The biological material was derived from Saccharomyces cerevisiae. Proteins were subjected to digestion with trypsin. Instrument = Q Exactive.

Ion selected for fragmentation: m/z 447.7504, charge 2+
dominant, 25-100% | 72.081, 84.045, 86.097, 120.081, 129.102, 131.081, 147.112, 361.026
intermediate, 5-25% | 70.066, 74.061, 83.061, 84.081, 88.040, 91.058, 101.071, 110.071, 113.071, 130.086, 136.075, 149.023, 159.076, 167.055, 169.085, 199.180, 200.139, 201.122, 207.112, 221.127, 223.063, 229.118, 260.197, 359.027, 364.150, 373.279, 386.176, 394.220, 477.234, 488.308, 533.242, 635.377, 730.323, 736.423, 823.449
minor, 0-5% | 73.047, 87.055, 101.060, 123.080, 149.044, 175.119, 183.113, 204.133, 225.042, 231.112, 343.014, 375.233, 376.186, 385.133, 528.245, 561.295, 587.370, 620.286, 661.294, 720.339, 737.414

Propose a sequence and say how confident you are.
  ASTFDLLK | 99%

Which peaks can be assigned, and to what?
  74.061 Imm-T
  84.081 Imm-K-NH3
  86.097 Imm-L/I
  88.040 Imm-D
  120.081 Imm-F
  129.102 y1-H2O+
  130.086 y1-NH3+
  131.081 a2+
  147.112 y1+
  159.076 b2+
  260.197 y2+
  364.150 internal TFD
  373.279 y3+
  376.186 internal FDL
  477.234 internal TFDL
  488.308 y4+
  635.377 y5+
  736.423 y6+
  823.449 y7+